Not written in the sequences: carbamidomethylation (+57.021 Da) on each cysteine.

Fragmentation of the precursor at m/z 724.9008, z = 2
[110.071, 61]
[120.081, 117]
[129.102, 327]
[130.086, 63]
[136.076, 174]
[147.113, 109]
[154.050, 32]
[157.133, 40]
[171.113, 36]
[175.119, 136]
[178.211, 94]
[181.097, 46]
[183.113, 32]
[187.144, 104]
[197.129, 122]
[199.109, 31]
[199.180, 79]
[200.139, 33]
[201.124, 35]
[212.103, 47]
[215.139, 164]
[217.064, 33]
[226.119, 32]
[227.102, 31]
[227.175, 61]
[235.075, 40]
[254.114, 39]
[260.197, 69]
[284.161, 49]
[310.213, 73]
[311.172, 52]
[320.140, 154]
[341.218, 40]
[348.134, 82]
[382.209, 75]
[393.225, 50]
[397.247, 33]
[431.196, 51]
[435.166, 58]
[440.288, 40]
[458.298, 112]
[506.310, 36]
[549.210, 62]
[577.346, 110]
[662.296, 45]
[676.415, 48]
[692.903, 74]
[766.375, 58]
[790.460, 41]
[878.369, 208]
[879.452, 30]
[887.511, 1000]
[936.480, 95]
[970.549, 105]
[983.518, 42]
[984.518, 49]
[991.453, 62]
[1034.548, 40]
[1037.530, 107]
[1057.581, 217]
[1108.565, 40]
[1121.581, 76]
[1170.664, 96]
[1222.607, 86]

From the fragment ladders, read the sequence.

For precursor m/z 724.9008 and charge 2+: neutral mass 1447.787 Da.

From the C-terminus, the y series, with water plus one proton (19.018) as its origin:
y1 175.119: +156.101 = R
y3 393.225: +218.106 = perhaps A + F (order unknown)
y4 506.310: +113.085 = L/I
y5 577.346: +71.036 = A
y6 676.415: +99.069 = V
y7 790.460: +114.045 = N
y8 887.511: +97.051 = P
y9 1034.548: +147.037 = M(+15.99)
y10 1121.581: +87.033 = S
Delta mass, final y ion to intact peptide (MH+): 327.21 = residues left unassigned

Reading, N- to C-terminus: (327.21 Da)SM[Oxidation]PNVAL(218.106 Da)R (unresolved stretches are given as masses). Mass does not tell L from I, so L stands for either.

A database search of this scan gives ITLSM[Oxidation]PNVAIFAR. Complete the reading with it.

- ITL: calculated 327.216, observed 327.21
- FA: calculated 218.106, observed 218.106
Total: 1447.786 Da calculated, 1447.787 Da from the precursor.

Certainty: 0.99
Fragment ions:
| m/z | ion |
|---|---|
| 120.081 | imm F |
| 175.119 | y1 |
| 187.144 | a2 |
| 197.129 | b2-H2O |
| 215.139 | b2 |
| 310.213 | b3-H2O |
| 311.172 | int(PNV) |
| 382.209 | int(PNVA) |
| 393.225 | y3 |
| 397.247 | b4-H2O |
| 506.310 | y4 |
| 577.346 | y5 |
| 676.415 | y6 |
| 692.903 | p-CH4SO^2+ |
| 790.460 | y7 |
| 887.511 | y8 |
| 970.549 | y9-CH4SO |
| 1034.548 | y9 |
| 1057.581 | y10-CH4SO |
| 1121.581 | y10 |
| 1170.664 | y11-CH4SO |